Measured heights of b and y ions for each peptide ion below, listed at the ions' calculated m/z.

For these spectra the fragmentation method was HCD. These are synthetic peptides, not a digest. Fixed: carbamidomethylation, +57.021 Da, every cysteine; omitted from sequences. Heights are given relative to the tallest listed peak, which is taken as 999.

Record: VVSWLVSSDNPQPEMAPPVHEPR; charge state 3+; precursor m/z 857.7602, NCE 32
(175.119, 20) "y1"
(199.144, 220) "b2"
(269.640, 10) "y4^2"
(272.172, 380) "y2"
(286.176, 110) "b3"
(367.701, 30) "y6^2"
(401.214, 50) "y3"
(416.227, 170) "y7^2"
(472.255, 50) "b4"
(538.273, 110) "y4"
(585.340, 120) "b5"
(630.314, 200) "y11^2"
(637.342, 20) "y5"
(684.408, 30) "b6"
(734.394, 130) "y6"
(742.869, 130) "y13^2"
(799.891, 40) "y14^2"
(831.447, 999) "y7"
(857.404, 60) "y15^2"
(900.920, 20) "y16^2"
(902.484, 210) "y8"
(944.436, 70) "y17^2"
(993.971, 80) "y18^2"
(1033.525, 160) "y9"
(1050.513, 50) "y19^2"
(1087.542, 30) "b10"
(1162.567, 50) "y10"
(1187.068, 30) "y21^2"
(1259.620, 969) "y11"
(1387.679, 40) "y12"
(1484.731, 100) "y13"

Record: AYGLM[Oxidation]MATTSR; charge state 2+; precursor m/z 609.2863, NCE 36
(175.119, 130) "y1"
(235.108, 450) "b2"
(262.151, 90) "y2"
(292.129, 699) "b3"
(363.199, 130) "y3"
(405.213, 30) "b4"
(407.183, 80) "y7^2"
(463.725, 20) "y8^2"
(464.246, 390) "y4"
(535.283, 689) "y5"
(573.768, 10) "y10^2"
(666.324, 999) "y6"
(813.359, 460) "y7"
(926.443, 50) "y8"
(983.465, 290) "y9"

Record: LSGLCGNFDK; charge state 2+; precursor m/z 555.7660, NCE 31
(147.113, 160) "y1"
(201.123, 370) "b2"
(258.145, 160) "b3"
(262.140, 110) "y2"
(370.655, 90) "y6^2"
(371.229, 20) "b4"
(409.208, 100) "y3"
(427.197, 50) "y7^2"
(455.708, 10) "y8^2"
(499.224, 60) "y9^2"
(523.251, 70) "y4"
(580.273, 410) "y5"
(740.303, 919) "y6"
(853.387, 140) "y7"
(910.409, 979) "y8"
(997.441, 999) "y9"

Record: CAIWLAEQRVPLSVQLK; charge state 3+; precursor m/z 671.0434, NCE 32
(147.113, 140) "y1"
(232.075, 979) "b2"
(260.197, 200) "y2"
(345.159, 639) "b3"
(388.255, 100) "y3"
(487.324, 50) "y4"
(520.335, 10) "y9^2"
(531.238, 90) "b4"
(564.785, 30) "b9^2"
(574.356, 70) "y5"
(584.364, 120) "y10^2"
(644.323, 60) "b5"
(648.885, 110) "y11^2"
(684.404, 440) "y12^2"
(740.946, 559) "y13^2"
(784.493, 210) "y7"
(833.986, 999) "y14^2"
(890.528, 509) "y15^2"
(926.046, 60) "y16^2"
(1167.721, 30) "y10"
(1367.801, 30) "y12"

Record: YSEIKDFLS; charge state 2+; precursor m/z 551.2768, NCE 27
(106.050, 410) "y1"
(219.134, 150) "y2"
(251.103, 470) "b2"
(380.145, 210) "b3"
(442.213, 120) "b7^2"
(469.745, 20) "y8^2"
(493.229, 110) "b4"
(498.755, 70) "b8^2"
(609.324, 310) "y5"
(621.324, 30) "b5"
(722.408, 300) "y6"
(736.351, 110) "b6"
(851.451, 559) "y7"
(883.420, 999) "b7"
(938.483, 539) "y8"
(996.504, 340) "b8"

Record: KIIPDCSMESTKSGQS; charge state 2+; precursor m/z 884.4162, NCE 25
(355.270, 999) "b3"
(707.285, 285) "y13^2"
(763.827, 428) "y14^2"
(831.895, 428) "b15^2"
(1413.562, 571) "y13"

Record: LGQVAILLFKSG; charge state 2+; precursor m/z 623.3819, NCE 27
(163.071, 150) "y2"
(171.113, 130) "b2"
(291.166, 450) "y3"
(299.171, 839) "b3"
(389.247, 70) "y7^2"
(398.240, 210) "b4"
(438.235, 370) "y4"
(469.277, 340) "b5"
(538.329, 70) "y10^2"
(551.319, 300) "y5"
(582.361, 330) "b6"
(664.403, 480) "y6"
(695.445, 270) "b7"
(777.487, 430) "y7"
(808.529, 150) "b8"
(848.524, 999) "y8"
(947.592, 539) "y9"
(955.598, 140) "b9"
(1075.651, 50) "y10"
(1132.672, 230) "y11"

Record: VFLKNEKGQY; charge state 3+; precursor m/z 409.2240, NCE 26
(182.081, 180) "y1"
(247.144, 180) "b2"
(310.140, 10) "y2"
(367.161, 20) "y3"
(433.722, 310) "y7^2"
(490.264, 699) "y8^2"
(495.256, 50) "y4"
(522.795, 50) "b9^2"
(563.798, 999) "y9^2"
(624.299, 30) "y5"
(738.342, 160) "y6"
(866.437, 100) "y7"

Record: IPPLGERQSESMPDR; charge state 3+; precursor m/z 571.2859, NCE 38
(175.119, 571) "y1"
(211.144, 214) "b2"
(387.199, 107) "y3"
(518.239, 24) "y4"
(553.256, 48) "y9^2"
(605.271, 131) "y5"
(617.778, 24) "y10^2"
(646.288, 285) "y11^2"
(702.830, 321) "y12^2"
(751.357, 999) "y13^2"
(799.883, 71) "y14^2"
(949.404, 48) "y8"

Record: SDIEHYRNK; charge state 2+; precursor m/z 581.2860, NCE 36
(147.113, 440) "y1"
(203.066, 330) "b2"
(261.156, 60) "y2"
(316.150, 150) "b3"
(359.193, 350) "y5^2"
(417.257, 190) "y3"
(423.714, 60) "y6^2"
(480.257, 200) "y7^2"
(508.233, 130) "b8^2"
(580.320, 619) "y4"
(582.252, 100) "b5"
(717.379, 999) "y5"
(846.422, 759) "y6"
(959.506, 90) "y7"

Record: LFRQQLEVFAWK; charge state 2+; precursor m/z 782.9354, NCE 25
(147.113, 350) "y1"
(333.192, 769) "y2"
(404.229, 330) "y3"
(417.261, 80) "b3"
(458.256, 60) "b7^2"
(507.790, 170) "b8^2"
(551.298, 310) "y4"
(581.324, 190) "b9^2"
(616.843, 250) "b10^2"
(650.366, 180) "y5"
(652.859, 40) "y10^2"
(673.378, 40) "b5"
(709.883, 150) "b11^2"
(779.409, 80) "y6"
(786.462, 90) "b6"
(892.493, 40) "y7"
(915.505, 280) "b7"
(1014.573, 370) "b8"
(1020.551, 30) "y8"
(1148.610, 50) "y9"
(1161.641, 280) "b9"
(1232.679, 999) "b10"
(1418.758, 320) "b11"

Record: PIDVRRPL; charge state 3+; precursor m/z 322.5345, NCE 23
(211.144, 20) "b2"
(320.716, 999) "y5^2"
(326.171, 210) "b3"
(378.230, 200) "y6^2"
(434.772, 529) "y7^2"

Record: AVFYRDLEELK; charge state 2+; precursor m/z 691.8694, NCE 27
(147.113, 430) "y1"
(171.113, 120) "b2"
(260.197, 669) "y2"
(318.181, 50) "b3"
(389.239, 140) "y3"
(497.753, 30) "b8^2"
(518.282, 50) "y4"
(562.275, 70) "b9^2"
(606.817, 200) "y9^2"
(631.366, 150) "y5"
(637.346, 30) "b5"
(656.351, 50) "y10^2"
(746.393, 30) "y6"
(752.373, 210) "b6"
(865.457, 70) "b7"
(902.494, 30) "y7"
(994.499, 280) "b8"
(1065.557, 50) "y8"
(1123.542, 999) "b9"
(1212.626, 120) "y9"
(1236.626, 430) "b10"

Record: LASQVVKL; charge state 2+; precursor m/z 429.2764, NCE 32
(132.102, 204) "y1"
(185.128, 662) "b2"
(260.197, 999) "y2"
(272.160, 51) "b3"
(293.700, 10) "y5^2"
(359.265, 418) "y3"
(363.729, 41) "b7^2"
(400.219, 51) "b4"
(458.334, 275) "y4"
(499.287, 82) "b5"
(586.392, 71) "y5"
(598.356, 10) "b6"
(673.424, 683) "y6"
(744.461, 530) "y7"